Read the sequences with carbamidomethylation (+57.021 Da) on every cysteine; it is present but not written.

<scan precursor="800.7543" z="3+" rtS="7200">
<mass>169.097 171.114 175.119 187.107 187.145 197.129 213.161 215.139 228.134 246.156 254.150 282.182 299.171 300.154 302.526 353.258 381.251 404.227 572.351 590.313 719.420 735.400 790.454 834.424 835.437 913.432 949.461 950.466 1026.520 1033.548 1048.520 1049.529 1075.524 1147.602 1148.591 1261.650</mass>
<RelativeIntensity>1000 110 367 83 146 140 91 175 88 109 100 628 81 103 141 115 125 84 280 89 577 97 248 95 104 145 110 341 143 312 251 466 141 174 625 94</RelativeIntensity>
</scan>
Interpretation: QGISPSDLDLVEINEAFGAVVAR
Estimated probability: 90%
Lower-ranked matches: none in contention
Molecular formula: C105H170N28O36; Monoisotopic mass: 2399.2333 Da; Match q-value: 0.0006; Measured neutral mass: 2399.241 Da; Order not shown by the fragments: Q1-I3, S4-D9, V11-I13, N14-E15, G18-V21
Peak assignments: 175.119 [y1]; 228.134 [int(GAV)]; 246.156 [y2]; 299.171 [b3]; 572.351 [y6]; 719.420 [y7]; 735.400 [y14-H2O++]; 790.454 [y8]; 913.432 [b9]; 1026.520 [b10]; 1033.548 [y10]
Likely co-fragmented peptide: AVPAIVVDMLWSAAR [z=2] - 171.114 [b2]; 404.227 [y4]; 834.424 [y7]; 949.461 [y8]; 1048.520 [y9]

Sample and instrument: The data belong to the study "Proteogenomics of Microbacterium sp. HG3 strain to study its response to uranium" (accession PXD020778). The sample was obtained from Microbacterium sp. Experimental condition: strain: HG3. For digestion, trypsin was used. Data acquired on Q Exactive HF.